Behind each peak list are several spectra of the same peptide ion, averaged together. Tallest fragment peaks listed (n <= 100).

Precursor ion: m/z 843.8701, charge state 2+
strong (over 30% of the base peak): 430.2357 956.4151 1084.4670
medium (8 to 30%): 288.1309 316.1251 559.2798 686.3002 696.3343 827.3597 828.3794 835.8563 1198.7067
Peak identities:
  288.13 a2
  316.13 b2
  430.24 y4
  559.28 y5
  686.30 y11 2+
  696.33 y6
  956.42 y8
  1084.47 y9
Top hit: WETWQEMHEPGTR
Posterior probability: 99%
Other candidates: none
Mods: none; Chemical formula: C74H103N21O23S; Theoretical neutral mass: 1685.7256 Da; Explained intensity: 78%; Bond coverage: 6 of 12; Protein match: Biosynthetic arginine decarboxylase (speA, P21170); Protein's organism: Escherichia coli

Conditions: Material from Escherichia coli was analysed. Fragmentation was carried out by HCD.